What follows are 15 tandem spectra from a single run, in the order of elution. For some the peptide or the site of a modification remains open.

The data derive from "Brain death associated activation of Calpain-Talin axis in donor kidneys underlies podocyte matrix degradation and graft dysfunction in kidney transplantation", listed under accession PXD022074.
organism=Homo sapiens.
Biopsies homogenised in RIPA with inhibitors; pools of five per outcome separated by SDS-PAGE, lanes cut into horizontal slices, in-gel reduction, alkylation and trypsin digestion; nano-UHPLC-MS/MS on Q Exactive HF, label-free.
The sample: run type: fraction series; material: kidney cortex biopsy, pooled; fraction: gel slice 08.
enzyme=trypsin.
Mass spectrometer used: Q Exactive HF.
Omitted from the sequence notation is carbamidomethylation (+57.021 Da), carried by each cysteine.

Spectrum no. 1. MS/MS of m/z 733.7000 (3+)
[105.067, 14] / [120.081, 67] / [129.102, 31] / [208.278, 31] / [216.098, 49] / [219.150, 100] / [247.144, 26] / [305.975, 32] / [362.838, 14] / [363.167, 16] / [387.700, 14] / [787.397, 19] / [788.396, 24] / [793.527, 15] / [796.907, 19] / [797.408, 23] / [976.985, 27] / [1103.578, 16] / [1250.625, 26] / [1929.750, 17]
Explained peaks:
120.081 → immonium F
129.102 → y1-H2O
216.098 → internal AGS
219.150 → a2
247.144 → b2
788.396 → y15-NH3 2+
796.907 → y15 2+
797.408 → y15 2+ iso1
Peptide matches:
  FVMEVEVDGQKFQGAGSNKK at M+1 - 30%
  FVMEVEVDGQKFQGAGSN(+0.98)KK - 15%
  FVMEVEVDGQ(+0.98)KFQGAGSNKK - 5%
  FVMEVEVDGQKFQ(+0.98)GAGSNKK - 5%
  something else - 45%
Precursor neutral mass: 2198.078 Da (M+1 peak)

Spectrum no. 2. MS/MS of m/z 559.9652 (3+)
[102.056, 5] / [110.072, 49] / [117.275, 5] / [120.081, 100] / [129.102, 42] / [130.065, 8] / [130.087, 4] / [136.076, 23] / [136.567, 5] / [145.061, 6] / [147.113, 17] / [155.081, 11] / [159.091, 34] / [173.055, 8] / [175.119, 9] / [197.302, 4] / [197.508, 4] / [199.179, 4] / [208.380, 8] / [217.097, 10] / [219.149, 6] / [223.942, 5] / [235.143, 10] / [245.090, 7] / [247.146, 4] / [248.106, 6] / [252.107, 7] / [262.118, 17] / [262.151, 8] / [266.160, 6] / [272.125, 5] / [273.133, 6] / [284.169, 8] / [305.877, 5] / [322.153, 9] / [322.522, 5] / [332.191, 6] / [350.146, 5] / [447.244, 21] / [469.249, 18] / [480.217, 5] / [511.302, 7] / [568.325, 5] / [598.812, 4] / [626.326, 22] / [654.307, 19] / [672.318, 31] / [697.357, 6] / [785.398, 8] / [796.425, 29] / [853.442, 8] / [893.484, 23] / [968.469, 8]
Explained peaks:
102.056 → immonium E
110.072 → immonium H
129.102 → y1-H2O
130.087 → y1-NH3
145.061 → a2
147.113 → y1
173.055 → b2
266.160 → y2-H2O
284.169 → y2
447.244 → y8 2+
480.217 → internal DLNH
511.302 → y4
626.326 → y5
654.307 → b6-H2O
672.318 → b6
785.398 → b7
796.425 → y7
893.484 → y8
Peptide matches:
  N(+0.98)GEEKLLPGLDLNHK - 98%
Mods: deamidation on N1
Share of listed intensity explained: 44%
Precursor neutral mass: 1676.874 Da
Residues the ladder does not order: N1-G2, E3-L6, G9-L10, L12-N13

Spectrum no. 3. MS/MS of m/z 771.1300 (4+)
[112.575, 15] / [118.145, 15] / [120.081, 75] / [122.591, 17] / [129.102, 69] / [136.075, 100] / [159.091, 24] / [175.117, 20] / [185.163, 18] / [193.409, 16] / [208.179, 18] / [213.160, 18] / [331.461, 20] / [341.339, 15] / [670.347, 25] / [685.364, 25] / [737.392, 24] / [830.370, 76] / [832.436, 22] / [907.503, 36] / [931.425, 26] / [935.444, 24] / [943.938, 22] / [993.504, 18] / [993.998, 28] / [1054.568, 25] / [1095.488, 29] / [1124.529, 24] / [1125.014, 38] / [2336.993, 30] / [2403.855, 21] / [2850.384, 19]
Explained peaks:
120.081 → immonium F
136.075 → immonium Y
159.091 → immonium W
175.117 → y1
670.347 → y5
685.364 → b6
830.370 → y6
832.436 → b7
931.425 → y7
935.444 → b18-NH3 2+
993.504 → b19 2+
993.998 → b19 2+ iso1
1124.529 → y20 2+
Peptide matches:
  KAADWLFSADVSRPPGSTVYTCMLNHR at M+2 - 90%
Mods: only the fixed ones
Share of listed intensity explained: 51%
Precursor neutral mass: 3080.491 Da (M+2 peak)
Residues the ladder does not order: K1-L6, S8-V19, M23-H26

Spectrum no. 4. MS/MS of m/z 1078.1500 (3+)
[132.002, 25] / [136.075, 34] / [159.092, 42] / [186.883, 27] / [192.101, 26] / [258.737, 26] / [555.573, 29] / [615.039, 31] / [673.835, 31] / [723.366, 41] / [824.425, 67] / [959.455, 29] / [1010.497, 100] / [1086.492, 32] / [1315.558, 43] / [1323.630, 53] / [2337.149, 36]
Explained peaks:
136.075 → immonium Y
159.092 → immonium W
723.366 → y5
824.425 → y6
1010.497 → y7
1086.492 → b8
1315.558 → b10
1323.630 → y10
Peptide matches:
  VDWDDRWINDVEDSYGQQWTYEQRK at M+1 - 90%
Mods: none
Share of listed intensity explained: 61%
Precursor neutral mass: 3231.428 Da (M+1 peak)
Residues the ladder does not order: V1-I8, N9-D10, V11-Y15, G16-Q18, Y21-K25

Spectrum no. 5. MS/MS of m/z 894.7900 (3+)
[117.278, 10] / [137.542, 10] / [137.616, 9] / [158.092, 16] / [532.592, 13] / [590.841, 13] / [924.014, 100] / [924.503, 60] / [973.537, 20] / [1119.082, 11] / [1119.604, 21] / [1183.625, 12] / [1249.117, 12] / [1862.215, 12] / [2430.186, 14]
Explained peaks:
158.092 → a2
590.841 → y11 2+
924.503 → y17 2+
1119.604 → y21 2+
1249.117 → y24 2+
Peptide matches:
  NASGDSGFVPNN(+0.98)ILDIVRPPESGLGR - 20%
  NASGDSGFVPN(+0.98)NILDIVRPPESGLGR - 20%
  something else - 60%
The fragments leave the site open.
Precursor neutral mass: 2681.348 Da

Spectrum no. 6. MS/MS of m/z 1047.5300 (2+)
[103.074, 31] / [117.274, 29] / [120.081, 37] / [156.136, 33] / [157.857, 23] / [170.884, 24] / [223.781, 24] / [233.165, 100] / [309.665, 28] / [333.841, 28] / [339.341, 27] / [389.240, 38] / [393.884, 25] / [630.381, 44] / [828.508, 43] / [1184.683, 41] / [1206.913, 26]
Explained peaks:
120.081 → immonium F
233.165 → a2
389.240 → y3
630.381 → y5
828.508 → y7
1184.683 → y10
Peptide matches:
  FLEDEM(+15.99)QNEIVVQLLEK at M+1 - 85%
  something else - 15%
Mods: oxidation on M6
Share of listed intensity explained: 50%
Precursor neutral mass: 2093.045 Da (M+1 peak)
Residues the ladder does not order: F1-Q7, N8-I10, Q13-L14, L15-K17

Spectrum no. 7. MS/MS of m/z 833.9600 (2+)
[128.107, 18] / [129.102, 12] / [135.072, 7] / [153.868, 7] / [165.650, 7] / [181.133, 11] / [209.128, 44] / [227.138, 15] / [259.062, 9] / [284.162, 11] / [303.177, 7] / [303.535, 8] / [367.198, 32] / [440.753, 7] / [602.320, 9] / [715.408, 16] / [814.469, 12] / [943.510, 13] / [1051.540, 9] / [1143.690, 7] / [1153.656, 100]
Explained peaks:
602.320 → b4
715.408 → b5
Peptide matches:
  KRWMLLPPM(+15.99)PQPR at M+1 - 35%
  KRWMLLPPMP(+15.99)QPR at M+1 - 5%
  KRWMLLPPMPQP(+15.99)R at M+1 - 5%
  something else - 55%
The fragments leave the site open.
Precursor neutral mass: 1665.905 Da (M+1 peak)

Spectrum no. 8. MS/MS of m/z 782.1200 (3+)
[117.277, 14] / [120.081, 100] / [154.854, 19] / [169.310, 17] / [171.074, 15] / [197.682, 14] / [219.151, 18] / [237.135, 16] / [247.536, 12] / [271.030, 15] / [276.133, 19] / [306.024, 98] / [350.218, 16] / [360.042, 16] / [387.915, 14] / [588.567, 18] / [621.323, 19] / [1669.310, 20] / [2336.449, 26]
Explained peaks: no ion series assigned
Peptide matches: no confident match
Precursor neutral mass: 2343.338 Da

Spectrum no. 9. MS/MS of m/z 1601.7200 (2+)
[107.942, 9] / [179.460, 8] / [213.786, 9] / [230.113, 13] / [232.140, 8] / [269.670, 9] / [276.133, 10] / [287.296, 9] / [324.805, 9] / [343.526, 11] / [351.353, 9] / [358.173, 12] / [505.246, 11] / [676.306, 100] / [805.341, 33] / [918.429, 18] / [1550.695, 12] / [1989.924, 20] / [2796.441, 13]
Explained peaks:
230.113 → b2
232.140 → y2
276.133 → internal QF
358.173 → b3
505.246 → b4
676.306 → y6
805.341 → y7
918.429 → y8
1550.695 → y14
Peptide matches:
  TQQFFDEMADPDLLEESSSLLEPSEMGR at M+1 - 90%
Mods: none
Share of listed intensity explained: 67%
Precursor neutral mass: 3201.425 Da (M+1 peak)
Residues the ladder does not order: T1-Q2, F5-L14, E15-L20, P23-M26, G27-R28

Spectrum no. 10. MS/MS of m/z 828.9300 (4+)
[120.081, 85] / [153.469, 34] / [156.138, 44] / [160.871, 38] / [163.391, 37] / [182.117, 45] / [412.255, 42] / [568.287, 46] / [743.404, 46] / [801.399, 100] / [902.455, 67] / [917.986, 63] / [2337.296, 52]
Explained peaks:
120.081 → immonium F
743.404 → b7
801.399 → y8
902.455 → y9
917.986 → b17 2+
Peptide matches:
  SAEEKVVVCHVVGQAIQFLVSETPALGAGCR at M+1 - 60%
  something else - 40%
Precursor neutral mass: 3311.691 Da (M+1 peak)

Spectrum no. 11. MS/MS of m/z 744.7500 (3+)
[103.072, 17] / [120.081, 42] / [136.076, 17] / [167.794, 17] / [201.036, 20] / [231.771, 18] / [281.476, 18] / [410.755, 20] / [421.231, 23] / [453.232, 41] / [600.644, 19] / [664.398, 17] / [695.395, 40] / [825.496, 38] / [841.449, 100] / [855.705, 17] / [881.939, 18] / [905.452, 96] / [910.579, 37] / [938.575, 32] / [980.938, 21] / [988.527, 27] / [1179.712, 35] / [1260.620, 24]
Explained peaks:
120.081 → immonium F
421.231 → y7-CH4SO 2+
453.232 → y7 2+
825.496 → b8
841.449 → y7-CH4SO
905.452 → y7
910.579 → a9
938.575 → b9
988.527 → y8-CH4SO
1179.712 → b11
Peptide matches:
  GRLNLLTGLLQFPPELM(+15.99)FR at M+1 - 55%
  something else - 45%
Precursor neutral mass: 2231.228 Da (M+1 peak)

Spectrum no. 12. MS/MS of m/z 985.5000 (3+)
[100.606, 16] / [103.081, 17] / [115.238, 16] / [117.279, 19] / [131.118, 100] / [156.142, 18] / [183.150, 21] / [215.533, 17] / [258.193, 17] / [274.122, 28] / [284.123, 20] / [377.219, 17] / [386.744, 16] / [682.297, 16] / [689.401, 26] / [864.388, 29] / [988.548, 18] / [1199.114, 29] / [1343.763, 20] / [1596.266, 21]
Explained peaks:
274.122 → b2
284.123 → internal PAD
689.401 → y6
988.548 → y8
1199.114 → y20 2+
Peptide matches:
  LCPADPDWIAFIHSNDIWISNIVTR at M+1 - 60%
  something else - 40%
Precursor neutral mass: 2953.478 Da (M+1 peak)

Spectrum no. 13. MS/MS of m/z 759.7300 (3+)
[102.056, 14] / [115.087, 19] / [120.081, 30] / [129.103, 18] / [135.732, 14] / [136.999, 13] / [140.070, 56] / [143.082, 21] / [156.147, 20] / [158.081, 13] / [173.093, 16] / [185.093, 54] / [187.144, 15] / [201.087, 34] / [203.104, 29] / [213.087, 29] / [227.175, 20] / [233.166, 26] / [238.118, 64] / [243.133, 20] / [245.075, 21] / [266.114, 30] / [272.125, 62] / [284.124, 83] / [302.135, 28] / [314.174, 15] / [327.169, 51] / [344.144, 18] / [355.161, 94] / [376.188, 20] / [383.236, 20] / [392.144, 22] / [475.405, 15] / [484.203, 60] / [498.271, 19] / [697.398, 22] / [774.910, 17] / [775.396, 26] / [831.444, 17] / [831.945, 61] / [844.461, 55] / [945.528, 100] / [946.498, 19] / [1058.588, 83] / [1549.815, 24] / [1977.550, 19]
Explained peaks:
102.056 → a1
115.087 → internal AA-CO
120.081 → immonium F
129.103 → y1-H2O
143.082 → internal AA
173.093 → internal TA
201.087 → internal AE
203.104 → a2
213.087 → b2-H2O
227.175 → internal IL
243.133 → internal EI
245.075 → internal DE
272.125 → internal AAE
284.124 → b3-H2O
302.135 → b3
344.144 → internal DEV
355.161 → b4-H2O
376.188 → internal LFD
383.236 → y3
392.144 → internal FDE
484.203 → b5-H2O
498.271 → y4
697.398 → y6
774.910 → y13 2+
831.444 → y14 2+
831.945 → y14 2+ iso1
844.461 → y7
945.528 → y8
1058.588 → y9
Peptide matches:
  ETAAEILFDEVLTFAKDHVK at M+1 - 90%
Mods: none
Share of listed intensity explained: 69%
Precursor neutral mass: 2276.168 Da (M+1 peak)
Residues the ladder does not order: E1-A3, A4-I6, F8-V11, A15-K16, H18-K20

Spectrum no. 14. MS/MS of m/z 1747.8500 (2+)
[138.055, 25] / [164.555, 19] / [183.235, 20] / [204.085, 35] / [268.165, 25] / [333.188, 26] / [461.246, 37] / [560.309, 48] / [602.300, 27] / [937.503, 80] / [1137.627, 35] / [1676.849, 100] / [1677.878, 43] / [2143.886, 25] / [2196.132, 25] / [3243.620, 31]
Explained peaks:
268.165 → b3-H2O
333.188 → y3
461.246 → y4
560.309 → y5
602.300 → b6
937.503 → y8
1137.627 → y10
2196.132 → y20-H2O
Peptide matches:
  ATIANMCPEYGATAAFFPVDEVSITYLVQTGR at M+2 - 60%
  something else - 40%
Precursor neutral mass: 3493.685 Da (M+2 peak)

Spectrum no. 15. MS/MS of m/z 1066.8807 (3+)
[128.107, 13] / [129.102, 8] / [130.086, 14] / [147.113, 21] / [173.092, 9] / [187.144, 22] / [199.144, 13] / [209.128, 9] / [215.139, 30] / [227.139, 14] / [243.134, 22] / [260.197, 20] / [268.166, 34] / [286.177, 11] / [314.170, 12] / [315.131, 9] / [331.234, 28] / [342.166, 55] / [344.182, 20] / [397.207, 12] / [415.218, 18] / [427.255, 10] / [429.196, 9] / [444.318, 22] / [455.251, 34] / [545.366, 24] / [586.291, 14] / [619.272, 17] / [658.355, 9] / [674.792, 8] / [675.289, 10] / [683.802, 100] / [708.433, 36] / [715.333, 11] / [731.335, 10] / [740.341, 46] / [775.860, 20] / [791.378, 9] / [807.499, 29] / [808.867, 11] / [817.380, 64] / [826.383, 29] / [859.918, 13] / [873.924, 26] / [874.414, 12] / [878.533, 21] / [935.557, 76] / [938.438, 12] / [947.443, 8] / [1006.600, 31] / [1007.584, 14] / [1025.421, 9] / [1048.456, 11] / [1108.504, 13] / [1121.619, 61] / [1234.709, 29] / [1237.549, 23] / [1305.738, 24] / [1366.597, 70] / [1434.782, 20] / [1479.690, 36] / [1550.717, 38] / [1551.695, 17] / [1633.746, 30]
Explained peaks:
128.107 → a1
129.102 → y1-H2O
130.086 → y1-NH3
147.113 → y1
173.092 → internal AT
187.144 → internal TI-CO
199.144 → a2
209.128 → b2-H2O
215.139 → internal TI
227.139 → b2
243.134 → internal EL
260.197 → y2
268.166 → internal LAT-H2O
286.177 → internal LAT
314.170 → a3
315.131 → internal DAGA
331.234 → y3
342.166 → b3
344.182 → internal TIE
415.218 → internal ELAT
427.255 → a4
429.196 → internal EALD
444.318 → y4
455.251 → b4
545.366 → y5
586.291 → b5
619.272 → b10 2+
674.792 → b11-H2O 2+
675.289 → b11-NH3 2+
683.802 → b11 2+
708.433 → y6
715.333 → b6
731.335 → b12-H2O 2+
740.341 → b12 2+
775.860 → b13 2+
807.499 → y7
817.380 → b14-H2O 2+
826.383 → b14 2+
873.924 → b15-H2O 2+
874.414 → b15-NH3 2+
878.533 → y8
935.557 → y9
938.438 → b16-H2O 2+
947.443 → b16 2+
1006.600 → y10
1108.504 → b9
1121.619 → y11
1234.709 → y12
1237.549 → b10
1305.738 → y13
1366.597 → b11
1434.782 → y14
1479.690 → b12
1550.717 → b13
1633.746 → b14-H2O
Peptide matches:
  (+42.01)-LADLMEQHQEELATIEALDAGAVYTLALK - 65%
  something else - 35%
Precursor neutral mass: 3197.620 Da